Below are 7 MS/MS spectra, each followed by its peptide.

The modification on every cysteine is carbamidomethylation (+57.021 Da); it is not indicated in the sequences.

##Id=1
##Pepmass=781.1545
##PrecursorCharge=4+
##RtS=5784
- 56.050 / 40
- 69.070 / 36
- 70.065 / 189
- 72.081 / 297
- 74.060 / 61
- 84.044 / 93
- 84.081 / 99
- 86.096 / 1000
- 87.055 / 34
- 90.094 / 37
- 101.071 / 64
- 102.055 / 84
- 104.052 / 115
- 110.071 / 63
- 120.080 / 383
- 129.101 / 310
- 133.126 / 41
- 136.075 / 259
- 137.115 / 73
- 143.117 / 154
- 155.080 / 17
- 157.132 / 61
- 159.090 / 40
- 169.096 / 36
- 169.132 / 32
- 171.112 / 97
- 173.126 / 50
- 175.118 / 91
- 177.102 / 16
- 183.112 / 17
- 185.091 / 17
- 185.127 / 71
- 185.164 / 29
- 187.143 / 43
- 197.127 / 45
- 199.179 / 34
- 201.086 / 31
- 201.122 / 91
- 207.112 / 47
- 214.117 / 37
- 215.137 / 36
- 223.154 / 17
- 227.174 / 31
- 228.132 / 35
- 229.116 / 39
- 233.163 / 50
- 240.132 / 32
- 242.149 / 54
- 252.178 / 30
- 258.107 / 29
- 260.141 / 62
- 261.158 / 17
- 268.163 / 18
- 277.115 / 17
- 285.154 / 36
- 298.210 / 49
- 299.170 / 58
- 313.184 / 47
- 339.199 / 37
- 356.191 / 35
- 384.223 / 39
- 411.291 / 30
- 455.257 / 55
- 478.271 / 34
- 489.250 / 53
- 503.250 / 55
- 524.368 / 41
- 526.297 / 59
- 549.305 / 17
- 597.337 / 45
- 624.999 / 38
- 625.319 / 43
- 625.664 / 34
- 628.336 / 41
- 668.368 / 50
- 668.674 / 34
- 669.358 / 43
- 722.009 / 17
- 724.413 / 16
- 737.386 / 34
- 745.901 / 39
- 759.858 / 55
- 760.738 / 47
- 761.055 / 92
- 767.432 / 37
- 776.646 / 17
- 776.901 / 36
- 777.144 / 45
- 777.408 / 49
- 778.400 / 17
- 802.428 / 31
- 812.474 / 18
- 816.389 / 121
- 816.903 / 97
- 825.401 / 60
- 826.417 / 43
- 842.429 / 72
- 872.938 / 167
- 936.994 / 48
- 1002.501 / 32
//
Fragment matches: imm. T 74.060; imm. E-H2O 84.044; imm. K-NH3 84.081; imm. L/I 86.096; imm. E 102.055; imm. M 104.052; imm. F 120.080; imm. Y 136.075; a2 157.132; y1 175.118; b2 185.127; internal LT-CO 187.143; internal LT-H2O 197.127; internal IL-CO 199.179; internal AE 201.086; internal DL-CO 201.122; internal LT 215.137; internal IL 227.174; internal DL 229.116; b3 242.149; internal MK 260.141; b9^2+ 503.250; y16^3+ 624.999; b11^2+ 625.319; y17^3+ 668.674; b19^3+ 737.386; b13^2+ 745.901; y13^2+ 759.858; p-H2O^4+ 776.646; p-NH3^4+ 776.901; y14^2+ 816.389; y7 825.401; b8 842.429; y15^2+ 872.938; y16^2+ 936.994; y17^2+ 1002.501
Best hit: LAGRDLTDYLMKILTERGYSFTTTAER (confidence 90%)
Matched intensity: 52%

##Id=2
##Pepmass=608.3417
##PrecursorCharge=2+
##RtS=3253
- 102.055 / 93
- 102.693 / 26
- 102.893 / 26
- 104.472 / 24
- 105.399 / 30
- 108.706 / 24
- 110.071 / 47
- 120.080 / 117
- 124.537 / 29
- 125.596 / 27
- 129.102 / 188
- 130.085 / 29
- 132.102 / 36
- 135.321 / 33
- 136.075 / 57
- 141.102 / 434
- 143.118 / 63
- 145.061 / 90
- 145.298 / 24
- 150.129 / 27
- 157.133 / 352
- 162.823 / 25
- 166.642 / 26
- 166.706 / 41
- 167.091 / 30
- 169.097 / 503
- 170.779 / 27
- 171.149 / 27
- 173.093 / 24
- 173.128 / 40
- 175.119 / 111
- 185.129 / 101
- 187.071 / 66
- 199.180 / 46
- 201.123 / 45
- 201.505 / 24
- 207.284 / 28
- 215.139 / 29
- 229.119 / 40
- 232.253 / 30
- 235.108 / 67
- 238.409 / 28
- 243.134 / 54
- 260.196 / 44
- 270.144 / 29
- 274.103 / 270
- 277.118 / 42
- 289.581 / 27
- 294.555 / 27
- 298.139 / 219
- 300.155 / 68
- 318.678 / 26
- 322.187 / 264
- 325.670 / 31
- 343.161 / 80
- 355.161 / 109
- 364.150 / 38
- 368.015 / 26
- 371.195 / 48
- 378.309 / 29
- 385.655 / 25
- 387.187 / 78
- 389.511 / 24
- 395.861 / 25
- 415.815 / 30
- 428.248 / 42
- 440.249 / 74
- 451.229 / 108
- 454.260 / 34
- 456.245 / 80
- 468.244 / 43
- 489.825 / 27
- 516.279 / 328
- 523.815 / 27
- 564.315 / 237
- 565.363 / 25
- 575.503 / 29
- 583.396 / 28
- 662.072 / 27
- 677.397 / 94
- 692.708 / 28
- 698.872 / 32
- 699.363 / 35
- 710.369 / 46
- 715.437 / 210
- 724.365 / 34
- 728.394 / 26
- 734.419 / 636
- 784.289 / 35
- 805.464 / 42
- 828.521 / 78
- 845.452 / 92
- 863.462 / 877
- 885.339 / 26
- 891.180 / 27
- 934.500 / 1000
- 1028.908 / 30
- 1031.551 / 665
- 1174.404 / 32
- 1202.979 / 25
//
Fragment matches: imm. E 102.055; imm. F 120.080; internal PA-CO 141.102; a2 157.133; internal PA 169.097; y1 175.119; b2 185.129; internal Q[+0.9840]G 187.071; internal IE-CO 215.139; internal IE 243.134; internal EF 277.118; internal PAQ[+0.9840] 298.139; internal Q[+0.9840]GL 300.155; y2 322.187; internal PAQ[+0.9840]G 355.161; internal AQ[+0.9840]GL 371.195; y3 451.229; internal PAQ[+0.9840]GL 468.244; y9^2+ 516.279; y4 564.315; y5 677.397; y6 734.419; y7-H2O 845.452; y7 863.462; y8 934.500; y9 1031.551
Best hit: ALPAQ[+0.9840]GLIEFR (confidence 99%)
Matched intensity: 67%

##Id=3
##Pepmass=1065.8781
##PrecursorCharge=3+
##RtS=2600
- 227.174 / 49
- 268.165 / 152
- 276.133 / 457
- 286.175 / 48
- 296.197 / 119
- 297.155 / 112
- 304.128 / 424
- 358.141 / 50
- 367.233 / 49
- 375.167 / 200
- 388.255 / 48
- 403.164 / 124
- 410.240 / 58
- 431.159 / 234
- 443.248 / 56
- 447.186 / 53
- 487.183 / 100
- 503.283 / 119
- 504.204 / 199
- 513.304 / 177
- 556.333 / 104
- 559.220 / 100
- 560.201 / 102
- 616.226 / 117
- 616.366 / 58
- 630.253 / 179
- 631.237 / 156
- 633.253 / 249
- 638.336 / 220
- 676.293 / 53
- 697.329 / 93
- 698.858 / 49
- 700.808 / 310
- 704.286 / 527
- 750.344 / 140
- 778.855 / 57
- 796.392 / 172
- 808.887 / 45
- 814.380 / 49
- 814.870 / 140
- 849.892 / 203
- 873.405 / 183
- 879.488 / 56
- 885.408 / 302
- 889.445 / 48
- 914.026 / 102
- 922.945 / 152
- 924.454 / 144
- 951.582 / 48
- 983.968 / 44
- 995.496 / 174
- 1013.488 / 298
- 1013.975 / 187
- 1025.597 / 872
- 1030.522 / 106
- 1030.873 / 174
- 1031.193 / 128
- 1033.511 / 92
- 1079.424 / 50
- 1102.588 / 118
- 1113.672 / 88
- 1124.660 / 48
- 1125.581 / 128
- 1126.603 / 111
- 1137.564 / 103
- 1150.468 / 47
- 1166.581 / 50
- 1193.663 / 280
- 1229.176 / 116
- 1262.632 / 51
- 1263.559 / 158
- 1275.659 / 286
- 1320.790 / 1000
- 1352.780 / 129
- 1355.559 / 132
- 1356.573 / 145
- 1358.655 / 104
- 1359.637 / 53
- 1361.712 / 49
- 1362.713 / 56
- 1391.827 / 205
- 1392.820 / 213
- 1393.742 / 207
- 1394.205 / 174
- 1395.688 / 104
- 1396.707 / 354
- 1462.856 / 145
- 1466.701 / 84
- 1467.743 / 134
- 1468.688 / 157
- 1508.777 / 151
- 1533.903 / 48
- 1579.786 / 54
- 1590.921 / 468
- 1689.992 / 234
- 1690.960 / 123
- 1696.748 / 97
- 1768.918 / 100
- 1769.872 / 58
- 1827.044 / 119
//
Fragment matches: internal APV 268.165; internal PVV 296.197; internal PQA 297.155; internal APVV 367.233; y3 388.255; internal PQAL 410.240; internal APYD 447.186; y4 503.283; y9^2+ 513.304; y5 616.366; internal PYDAIH 697.329; y18^2+ 914.026; y9 1025.597; y10 1124.660; y23^2+ 1193.663; y24^2+ 1229.176; y12 1320.790; y13 1391.827; y13 iso1 1392.820; y27^2+ 1393.742; b27-H2O^2+ 1395.688; y14 1462.856; y15 1533.903; y16 1590.921; y17 1689.992; y18 1827.044
Best hit: [+42.0106]-M[+15.9949]GYAEEAPYDAIHVGAAAPVVPQALIDQLK (confidence 90%)
Matched intensity: 33%
Source protein: Protein-L-isoaspartate(D-aspartate) O-methyltransferase (PCMT1, P22061)
Protein positions: 145-174

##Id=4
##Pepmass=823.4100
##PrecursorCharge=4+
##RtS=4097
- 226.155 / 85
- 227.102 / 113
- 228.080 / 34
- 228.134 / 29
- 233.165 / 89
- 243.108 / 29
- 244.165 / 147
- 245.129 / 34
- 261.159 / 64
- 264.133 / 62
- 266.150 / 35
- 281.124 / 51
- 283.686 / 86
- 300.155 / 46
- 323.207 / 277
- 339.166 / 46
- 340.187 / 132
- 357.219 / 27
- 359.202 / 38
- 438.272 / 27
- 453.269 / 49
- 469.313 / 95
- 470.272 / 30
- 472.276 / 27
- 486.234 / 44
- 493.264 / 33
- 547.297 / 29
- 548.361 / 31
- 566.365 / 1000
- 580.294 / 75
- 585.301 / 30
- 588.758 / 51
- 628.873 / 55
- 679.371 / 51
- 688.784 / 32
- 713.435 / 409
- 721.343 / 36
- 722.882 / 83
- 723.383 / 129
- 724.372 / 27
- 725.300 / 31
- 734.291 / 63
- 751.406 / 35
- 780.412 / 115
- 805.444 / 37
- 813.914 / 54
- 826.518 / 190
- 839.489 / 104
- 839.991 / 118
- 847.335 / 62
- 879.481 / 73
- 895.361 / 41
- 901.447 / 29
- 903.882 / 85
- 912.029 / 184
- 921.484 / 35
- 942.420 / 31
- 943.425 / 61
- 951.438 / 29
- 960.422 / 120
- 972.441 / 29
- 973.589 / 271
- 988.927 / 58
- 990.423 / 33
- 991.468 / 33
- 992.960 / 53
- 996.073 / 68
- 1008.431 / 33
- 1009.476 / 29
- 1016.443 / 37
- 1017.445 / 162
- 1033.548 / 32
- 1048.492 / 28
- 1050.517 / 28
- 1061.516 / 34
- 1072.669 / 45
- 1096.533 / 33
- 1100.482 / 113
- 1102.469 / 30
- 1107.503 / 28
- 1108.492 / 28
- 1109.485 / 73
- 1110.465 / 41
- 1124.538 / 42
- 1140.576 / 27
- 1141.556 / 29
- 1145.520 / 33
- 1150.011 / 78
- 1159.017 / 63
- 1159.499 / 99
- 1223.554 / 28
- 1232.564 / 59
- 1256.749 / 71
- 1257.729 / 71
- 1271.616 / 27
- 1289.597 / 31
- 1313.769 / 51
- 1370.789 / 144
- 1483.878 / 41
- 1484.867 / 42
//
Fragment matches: y2-H2O 226.155; internal PE 227.102; internal LGG 228.134; internal FL-CO 233.165; y2 244.165; internal FP 245.129; internal FL 261.159; internal PAP 266.150; y5^2+ 283.686; internal PPK 323.207; internal PEL 340.187; y6^2+ 357.219; internal PELL 453.269; y4 469.313; y5 566.365; y11^2+ 628.873; y6 713.435; y7 826.518; y17^2+ 912.029; y8 973.589; y19^2+ 996.073; y9 1072.669; y11 1256.749; b23^2+ 1289.597; y12 1313.769; y13 1370.789; y14 1483.878
Best hit: [+43.0058]-CDKTHTCPPCPAPELLGGPSVFLFPPKPK (confidence 90%)
Matched intensity: 51%

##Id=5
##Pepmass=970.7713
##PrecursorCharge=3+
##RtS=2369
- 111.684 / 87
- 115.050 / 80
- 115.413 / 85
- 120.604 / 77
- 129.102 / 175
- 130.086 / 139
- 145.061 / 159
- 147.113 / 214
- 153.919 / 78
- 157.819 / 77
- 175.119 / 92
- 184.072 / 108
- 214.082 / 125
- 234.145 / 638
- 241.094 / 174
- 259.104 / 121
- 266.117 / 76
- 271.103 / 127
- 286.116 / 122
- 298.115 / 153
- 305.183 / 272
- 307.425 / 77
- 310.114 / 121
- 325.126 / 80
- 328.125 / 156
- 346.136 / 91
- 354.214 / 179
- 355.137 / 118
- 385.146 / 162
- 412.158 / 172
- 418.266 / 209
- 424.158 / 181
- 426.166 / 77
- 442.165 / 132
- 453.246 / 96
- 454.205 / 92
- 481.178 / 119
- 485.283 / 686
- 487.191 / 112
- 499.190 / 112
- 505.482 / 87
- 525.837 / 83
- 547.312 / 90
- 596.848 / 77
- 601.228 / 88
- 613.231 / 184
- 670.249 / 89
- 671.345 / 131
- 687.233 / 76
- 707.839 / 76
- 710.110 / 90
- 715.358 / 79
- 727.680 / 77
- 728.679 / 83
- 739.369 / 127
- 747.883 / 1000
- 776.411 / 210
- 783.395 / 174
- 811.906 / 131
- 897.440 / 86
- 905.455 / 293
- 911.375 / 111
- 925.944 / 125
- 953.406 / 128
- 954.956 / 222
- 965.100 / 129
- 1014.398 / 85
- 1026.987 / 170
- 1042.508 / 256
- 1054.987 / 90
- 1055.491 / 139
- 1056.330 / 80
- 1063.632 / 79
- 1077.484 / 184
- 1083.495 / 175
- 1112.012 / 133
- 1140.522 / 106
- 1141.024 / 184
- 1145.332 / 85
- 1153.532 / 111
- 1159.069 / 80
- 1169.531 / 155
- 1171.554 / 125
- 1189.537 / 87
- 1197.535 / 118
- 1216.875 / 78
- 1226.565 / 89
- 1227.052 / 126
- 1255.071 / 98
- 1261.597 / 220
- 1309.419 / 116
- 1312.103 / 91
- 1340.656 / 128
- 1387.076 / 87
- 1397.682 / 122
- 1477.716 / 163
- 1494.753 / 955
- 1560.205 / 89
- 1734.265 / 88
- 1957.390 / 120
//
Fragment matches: internal GG 115.050; y1-H2O 129.102; y1-NH3 130.086; b2 145.061; y1 147.113; b3-H2O 214.082; y2 234.145; internal GSGG 259.104; b4-H2O 271.103; y3 305.183; b5-H2O 328.125; b5 346.136; b6-H2O 385.146; y4 418.266; b7-H2O 442.165; internal PGGLQ 453.246; b8-H2O 499.190; y5 547.312; b10-H2O 613.231; b11-H2O 670.249; y14-NH3^2+ 739.369; y14^2+ 747.883; y7 776.411; y15^2+ 783.395; y16^2+ 811.906; y19^2+ 897.440; y8 905.455; y20^2+ 925.944; p-NH3^3+ 965.100; y9 1042.508; y24^2+ 1054.987; y24^2+ iso1 1055.491; y25^2+ 1083.495; y26^2+ 1112.012; y27^2+ 1140.522; y27^2+ iso1 1141.024; y10-NH3 1153.532; y29^2+ 1197.535; y12 1340.656; y13 1397.682; y14-NH3 1477.716; y14 1494.753
Best hit: SGSGGGGGGGGGGGGSGGGGGGAPGGLQHETQELASK (confidence 99%)
Matched intensity: 55%
Source protein: Transcriptional activator protein Pur-alpha (PURA, Q00577)
Protein positions: 28-64

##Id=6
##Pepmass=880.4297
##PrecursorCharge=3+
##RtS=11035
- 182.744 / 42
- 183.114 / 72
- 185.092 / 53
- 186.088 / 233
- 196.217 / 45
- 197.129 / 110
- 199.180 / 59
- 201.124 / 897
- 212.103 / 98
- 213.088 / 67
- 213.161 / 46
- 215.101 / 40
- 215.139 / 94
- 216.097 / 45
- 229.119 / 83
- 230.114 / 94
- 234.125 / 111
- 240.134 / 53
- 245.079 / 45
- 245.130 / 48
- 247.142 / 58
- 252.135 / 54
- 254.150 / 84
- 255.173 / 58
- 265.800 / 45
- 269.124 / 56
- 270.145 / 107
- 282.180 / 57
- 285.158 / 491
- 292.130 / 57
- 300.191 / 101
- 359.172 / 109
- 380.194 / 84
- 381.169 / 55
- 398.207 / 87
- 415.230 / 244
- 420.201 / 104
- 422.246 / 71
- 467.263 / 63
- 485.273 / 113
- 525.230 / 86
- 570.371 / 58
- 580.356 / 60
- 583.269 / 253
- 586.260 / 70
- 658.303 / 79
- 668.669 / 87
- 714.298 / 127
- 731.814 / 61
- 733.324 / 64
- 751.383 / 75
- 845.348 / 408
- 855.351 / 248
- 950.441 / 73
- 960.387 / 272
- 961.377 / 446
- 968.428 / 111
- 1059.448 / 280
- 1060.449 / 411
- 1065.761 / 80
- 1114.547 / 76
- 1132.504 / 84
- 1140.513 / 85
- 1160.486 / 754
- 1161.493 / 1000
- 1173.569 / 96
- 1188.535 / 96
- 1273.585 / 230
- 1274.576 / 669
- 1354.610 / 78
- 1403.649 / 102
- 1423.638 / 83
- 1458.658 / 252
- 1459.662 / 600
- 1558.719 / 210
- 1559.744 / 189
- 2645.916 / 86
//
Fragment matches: internal TVV-H2O 282.180; internal VGQ 285.158; internal TVV 300.191; y4 420.201; y5 583.269; y6 714.298; y7 845.348; y8 960.387; y9 1059.448; y10 1160.486; y10 iso1 1161.493; y11 1273.585; y13 1458.658
Best hit: FRQQHGKTVVGQITVDMMYGGMR (confidence 90%)
Matched intensity: 35%
Source protein: Citrate synthase, mitochondrial (CS, O75390)
Protein positions: 51-73

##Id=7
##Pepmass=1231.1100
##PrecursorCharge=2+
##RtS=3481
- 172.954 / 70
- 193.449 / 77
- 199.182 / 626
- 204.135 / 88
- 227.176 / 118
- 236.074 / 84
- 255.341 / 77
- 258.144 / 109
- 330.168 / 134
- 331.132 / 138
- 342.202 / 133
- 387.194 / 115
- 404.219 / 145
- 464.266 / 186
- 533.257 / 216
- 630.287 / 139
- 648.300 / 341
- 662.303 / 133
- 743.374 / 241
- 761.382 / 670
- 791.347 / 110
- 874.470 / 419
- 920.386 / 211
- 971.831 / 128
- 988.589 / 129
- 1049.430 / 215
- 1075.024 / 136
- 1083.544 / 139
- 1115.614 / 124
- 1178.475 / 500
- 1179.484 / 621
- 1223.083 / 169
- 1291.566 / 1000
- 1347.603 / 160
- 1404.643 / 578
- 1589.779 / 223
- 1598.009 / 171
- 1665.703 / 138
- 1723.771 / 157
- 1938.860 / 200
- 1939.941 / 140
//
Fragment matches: y2-NH3 258.144; internal IDT 330.168; internal IID 342.202; y3-NH3 387.194; y3 404.219; y4 533.257; y5 662.303; y6 791.347; y7 920.386; y8 1049.430; y9 1178.475; y9 iso1 1179.484; y10 1291.566; y11 1404.643; y17 1938.860
Best hit: APKIIDTGGGFILEEEEEEEQK (confidence 90%)
Matched intensity: 46%
Source protein: DNA repair protein complementing XP-A cells (XPA, P23025)
Protein positions: 65-86

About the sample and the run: This sample is of Homo sapiens origin. The spectra were recorded with HCD fragmentation.